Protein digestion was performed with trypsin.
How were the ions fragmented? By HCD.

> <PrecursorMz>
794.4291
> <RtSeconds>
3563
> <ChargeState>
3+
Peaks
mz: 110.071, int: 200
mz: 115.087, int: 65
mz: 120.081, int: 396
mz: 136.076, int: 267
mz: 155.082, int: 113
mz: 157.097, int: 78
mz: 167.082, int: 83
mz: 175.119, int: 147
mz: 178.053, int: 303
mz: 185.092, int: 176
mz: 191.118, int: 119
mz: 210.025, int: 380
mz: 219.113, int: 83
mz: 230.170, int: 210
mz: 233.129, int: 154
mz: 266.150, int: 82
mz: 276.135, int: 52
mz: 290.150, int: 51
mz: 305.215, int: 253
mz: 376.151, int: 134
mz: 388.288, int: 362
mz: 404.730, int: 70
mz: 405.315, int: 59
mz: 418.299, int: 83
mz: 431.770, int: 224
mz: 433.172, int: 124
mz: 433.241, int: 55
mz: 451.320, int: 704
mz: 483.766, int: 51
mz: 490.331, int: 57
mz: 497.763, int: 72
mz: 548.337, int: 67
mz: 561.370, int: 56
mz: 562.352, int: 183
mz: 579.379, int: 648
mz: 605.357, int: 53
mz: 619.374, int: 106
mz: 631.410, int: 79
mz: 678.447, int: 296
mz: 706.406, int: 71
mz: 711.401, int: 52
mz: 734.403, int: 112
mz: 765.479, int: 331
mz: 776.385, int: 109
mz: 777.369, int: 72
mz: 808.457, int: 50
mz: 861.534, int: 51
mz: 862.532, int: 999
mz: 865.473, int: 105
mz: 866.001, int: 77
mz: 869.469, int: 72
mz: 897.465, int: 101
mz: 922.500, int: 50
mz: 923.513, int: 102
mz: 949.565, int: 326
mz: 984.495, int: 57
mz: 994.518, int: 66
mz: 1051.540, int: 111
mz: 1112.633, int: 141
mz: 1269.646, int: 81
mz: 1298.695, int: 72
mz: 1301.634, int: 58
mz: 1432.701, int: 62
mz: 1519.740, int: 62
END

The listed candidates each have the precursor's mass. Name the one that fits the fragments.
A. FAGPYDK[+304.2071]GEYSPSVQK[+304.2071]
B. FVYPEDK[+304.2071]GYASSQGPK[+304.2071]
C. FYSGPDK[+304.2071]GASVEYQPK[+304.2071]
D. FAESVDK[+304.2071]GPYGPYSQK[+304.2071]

Answer: A
Matched ions (b and y): 16 for A, 1 for B, 1 for C and 3 for D.

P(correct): 0.99
Peak annotations: 862.532: y(5); 451.320: y(1); 579.379: y(2); 120.081: Imm-F; 765.479: y(4); 949.565: y(6); 678.447: y(3); 136.076: Imm-Y; 305.215: tag ion; 431.770: y(5)^2; 562.352: y(2)-17; 185.092: internal SP; 1112.633: y(7); 376.151: internal PYD; 433.172: internal GPYD; 191.118: a(2); 155.082: internal GP; 734.403: internal DK[+304.2071]GE; 619.374: internal K[+304.2071]GE; 865.473: internal PYDK[+304.2071]G; 923.513: y(11)^2; 167.082: internal SP-18; 219.113: b(2); 1269.646: b(9); 157.097: internal SP-28; 866.001: y(10)^2; 1298.695: y(9); 548.337: internal DK[+304.2071]; 994.518: internal PYDK[+304.2071]GE; 1519.740: b(11); 1432.701: b(10); 490.331: internal K[+304.2071]G; 561.370: y(2)-18; 605.357: internal DK[+304.2071]G; 276.135: b(3); 711.401: internal YDK[+304.2071]; 808.457: internal PYDK[+304.2071]